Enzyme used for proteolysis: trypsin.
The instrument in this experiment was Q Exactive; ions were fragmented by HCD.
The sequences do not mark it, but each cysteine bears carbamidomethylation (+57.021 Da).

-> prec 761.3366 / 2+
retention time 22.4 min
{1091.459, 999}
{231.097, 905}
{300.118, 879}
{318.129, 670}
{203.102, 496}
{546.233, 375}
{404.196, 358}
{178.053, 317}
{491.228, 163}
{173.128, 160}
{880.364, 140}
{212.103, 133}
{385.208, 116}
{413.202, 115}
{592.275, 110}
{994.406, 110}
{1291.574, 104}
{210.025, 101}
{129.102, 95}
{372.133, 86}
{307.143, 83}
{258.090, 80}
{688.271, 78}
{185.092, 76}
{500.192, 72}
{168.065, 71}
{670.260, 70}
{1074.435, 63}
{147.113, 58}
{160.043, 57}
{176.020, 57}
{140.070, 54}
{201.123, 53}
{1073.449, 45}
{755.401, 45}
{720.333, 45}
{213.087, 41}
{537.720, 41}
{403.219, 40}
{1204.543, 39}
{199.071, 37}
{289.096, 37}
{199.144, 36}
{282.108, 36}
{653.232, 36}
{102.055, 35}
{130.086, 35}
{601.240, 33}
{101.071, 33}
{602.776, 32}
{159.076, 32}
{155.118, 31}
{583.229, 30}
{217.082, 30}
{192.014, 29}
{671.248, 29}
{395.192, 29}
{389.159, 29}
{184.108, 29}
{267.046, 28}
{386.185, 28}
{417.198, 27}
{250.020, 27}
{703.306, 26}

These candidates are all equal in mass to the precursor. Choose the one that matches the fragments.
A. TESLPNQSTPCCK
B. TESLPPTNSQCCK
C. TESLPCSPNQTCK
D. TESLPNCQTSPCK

(D)
The counts of b and y ions that match are 11 for A, 10 for B, 10 for C and 15 for D.

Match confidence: very strong
Explained peaks:
- 101.071: immonium Q
- 102.055: immonium E
- 129.102: y1-H2O
- 130.086: y1-NH3
- 147.113: y1
- 173.128: int SL-CO
- 184.108: int PN-CO
- 185.092: int SP
- 199.071: int ES-H2O
- 201.123: int SL
- 203.102: a2
- 212.103: int PN
- 213.087: b2-H2O
- 217.082: int ES
- 231.097: b2
- 258.090: int PC
- 289.096: int CQ
- 300.118: b3-H2O
- 307.143: y2
- 318.129: b3
- 372.133: int PNC
- 386.185: y3-H2O
- 404.196: y3
- 413.202: b4-H2O
- 491.228: y4
- 500.192: int PNCQ
- 537.720: y9-NH3^2
- 546.233: y9^2
- 592.275: y5
- 601.240: int PNCQT
- 602.776: y10^2
- 688.271: int PNCQTS
- 703.306: y6-NH3
- 720.333: y6
- 880.364: y7
- 994.406: y8
- 1073.449: y9-H2O
- 1074.435: y9-NH3
- 1091.459: y9
- 1204.543: y10
- 1291.574: y11